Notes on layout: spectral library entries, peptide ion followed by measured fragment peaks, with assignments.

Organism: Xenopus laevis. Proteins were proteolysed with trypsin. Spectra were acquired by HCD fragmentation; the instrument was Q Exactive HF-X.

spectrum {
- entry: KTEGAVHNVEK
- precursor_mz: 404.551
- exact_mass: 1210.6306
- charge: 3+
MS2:
101.071 7
101.108 5 a1+
102.055 23 E immonium
110.072 71 H immonium
129.103 100 y1-H2O+
130.087 45 y1-NH3+
147.113 48 y1+
185.092 6
186.124 5
195.088 12
203.103 30
213.087 5
231.098 12
235.119 16
240.135 13
252.110 10
257.161 5
258.091 8
258.145 19 y2-H2O+
266.125 9
276.156 11 y2+
288.120 7 TEG internal
307.144 10
308.172 12 AVH internal
313.667 12 y5++
320.183 53
323.147 11
325.198 5
331.178 5
340.180 7
348.693 51
351.177 8 VHN internal
359.157 6 TEGA internal
362.193 8 b7++
365.193 9 GAVH internal
374.240 8
398.877 6 prec-NH3+++
410.702 11 b8-NH3++
419.215 16 b8++
422.215 12 AVHN internal
427.231 11 y8++
436.231 13
470.225 7 b5-NH3+
479.236 5
480.219 8 HNVE internal
482.746 10 y9-H2O++
484.288 7
485.272 9
487.251 6 b5+
489.267 19 y4+
502.299 15
535.300 14
542.274 10 y10++
550.272 7
578.307 5
586.321 8 b6+
626.328 23 y5+
639.359 11
663.358 5
679.354 6
696.380 36
707.348 7
725.397 6 y6+
853.453 21 y8+
}
Estimated confidence: confident, 99%

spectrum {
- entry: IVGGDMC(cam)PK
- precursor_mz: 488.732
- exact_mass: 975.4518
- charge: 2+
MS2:
102.055 3
104.053 2 M immonium
110.071 10
120.081 3
129.102 13 y1-H2O+
130.086 3 y1-NH3+
131.081 3
133.043 3 C(cam) immonium
136.076 8
147.112 8 y1+
157.097 3 VG internal
158.092 1
159.077 1
162.112 2
173.128 1
175.119 5
183.112 2
185.165 100 a2+
201.123 19
213.159 21 b2+
213.475 9
226.155 9 y2-H2O+
227.139 1 y2-NH3+
229.118 2
230.077 5 GGD internal
244.165 44 y2+
258.145 2
272.171 2
275.171 3
278.113 3
285.119 8
286.102 2
292.078 3 MC(cam) internal
301.642 6
329.144 1 VGGD internal
333.122 3
341.145 2
353.144 2
360.132 1
361.117 8 GGDM internal
378.142 7
387.167 2 y3-NH3+
390.107 6
393.225 2
404.196 16 y3+
412.130 1
418.996 2
430.205 2
445.150 4
480.255 3
493.152 3
503.136 2
521.146 8
535.236 17 y4+
573.246 2
620.216 2
620.316 1
650.261 3 y5+
692.380 1
707.285 8 y6+
746.350 3
747.349 9
764.304 79 y7+
863.371 18 y8+
}
Estimated confidence: confident, 99%

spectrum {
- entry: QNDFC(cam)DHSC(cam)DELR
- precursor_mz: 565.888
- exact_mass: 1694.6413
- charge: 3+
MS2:
101.071 12 a1+
110.071 33 H immonium
112.087 8 R-NH3 immonium
120.081 40 F immonium
133.043 10 C(cam) immonium
136.076 12
141.574 30
141.581 11
158.092 13 y1-NH3+
175.119 92 y1+
181.061 15
197.103 6
198.087 6
201.087 15
213.932 10
225.098 13 b2-H2O+
226.082 23 b2-NH3+
235.108 9
244.165 9
249.160 16
250.163 20
253.093 7 DH internal
255.109 12
272.135 66
277.154 13
278.158 14
288.203 32 y2+
289.162 9
301.638 8
324.083 7
340.125 6 b3-H2O+
341.108 10 b3-NH3+
386.222 8
392.200 11
413.124 6 C(cam)DH internal
417.246 16 y3+
425.145 14
436.162 10
443.155 11
449.695 7 y7-H2O++
458.701 20 y7++
507.208 6 y8-H2O++
516.214 11 y8++
524.291 6
531.274 17
532.263 21
548.302 15
549.285 100
553.880 7
554.210 10
559.883 17 prec-H2O+++
587.223 11 y9-H2O++
587.720 11 y9-NH3++
596.229 28 y9++
669.763 21 y10++
692.302 19 y5+
699.379 7
700.384 12
727.277 13 y11++
762.248 10 b6-H2O+
779.334 53 y6+
831.422 11
916.391 11 y7+
1031.418 9 y8+
}
Estimated confidence: confident, 99%

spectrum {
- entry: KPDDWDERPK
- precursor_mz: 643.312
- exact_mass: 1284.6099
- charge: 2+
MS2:
101.071 4
129.066 4
129.102 62 y1-H2O+
130.086 7 y1-NH3+
147.113 11 y1+
169.061 15
186.087 42
226.155 6 b2+
227.103 3
240.135 45
244.166 3 y2+
255.145 3
258.109 4
258.145 18
276.155 8
298.104 8
298.139 5
301.634 7
312.167 3
315.130 14
328.113 3 PDD internal
341.182 3 b3+
368.192 3
369.177 6
386.202 6
387.187 7
404.213 6
408.189 5
422.213 6
440.214 6
456.209 3 b4+
475.250 8
486.263 8
528.333 8
529.310 13 y4+
546.289 8
568.269 7
579.266 16 y9++
593.808 4
605.806 3
617.329 9
625.801 5
626.333 3
634.310 7 prec-H2O++
634.805 15 prec-NH3++
697.315 5
746.369 4
757.317 5 b6+
807.400 3
811.395 7
825.409 5
826.397 3
830.412 7 y6+
843.421 100
882.432 7
945.440 8 y7+
971.516 11
1010.490 3
1029.432 3
1060.469 10 y8+
1100.562 9
1139.533 3
1140.517 3
1157.523 21 y9+
}
Estimated confidence: confident, 99%